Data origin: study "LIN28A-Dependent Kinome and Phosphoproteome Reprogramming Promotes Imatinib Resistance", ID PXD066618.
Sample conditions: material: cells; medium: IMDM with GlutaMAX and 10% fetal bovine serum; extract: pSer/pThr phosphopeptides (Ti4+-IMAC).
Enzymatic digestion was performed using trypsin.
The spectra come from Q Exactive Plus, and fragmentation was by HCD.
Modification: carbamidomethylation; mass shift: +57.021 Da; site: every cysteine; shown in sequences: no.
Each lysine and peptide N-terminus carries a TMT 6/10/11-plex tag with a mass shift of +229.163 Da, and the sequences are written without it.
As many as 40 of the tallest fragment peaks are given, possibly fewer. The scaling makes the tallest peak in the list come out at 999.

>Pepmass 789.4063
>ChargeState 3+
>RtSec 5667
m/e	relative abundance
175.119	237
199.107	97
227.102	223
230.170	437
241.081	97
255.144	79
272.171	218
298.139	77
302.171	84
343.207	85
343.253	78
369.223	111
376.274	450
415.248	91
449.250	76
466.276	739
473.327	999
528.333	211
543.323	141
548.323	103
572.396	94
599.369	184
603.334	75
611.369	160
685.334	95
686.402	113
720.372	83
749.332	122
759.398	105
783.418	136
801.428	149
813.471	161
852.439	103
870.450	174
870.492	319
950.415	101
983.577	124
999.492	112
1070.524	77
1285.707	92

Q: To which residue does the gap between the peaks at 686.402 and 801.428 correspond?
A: Measured gap 115.026 versus residue mass 115.027: a match to aspartate (D).

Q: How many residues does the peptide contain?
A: Peptide length = 20 residues.

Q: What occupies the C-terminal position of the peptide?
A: The residue is arginine (R).

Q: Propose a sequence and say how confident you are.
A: LASQGDS[Phospho]ISSQLGPIHPPPR
Posterior probability: 85%
Alternatives: LAS[Phospho]QGDSISSQLGPIHPPPR, 5%

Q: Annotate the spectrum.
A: 175.119 y1 | 230.170 tag ion | 255.144 y2-NH3 | 272.171 y2 | 302.171 y5 2+ | 343.253 b1 | 369.223 y3 | 449.250 y4-NH3 | 466.276 y4 | 473.327 a3 | 603.334 y5 | 611.369 b4-H2O | 686.402 b5 | 801.428 b6 | 813.471 y7 | 870.450 b7-H3PO4 | 870.492 y8 | 950.415 b7-H2O | 983.577 y9 | 999.492 b17 2+ | 1285.707 y12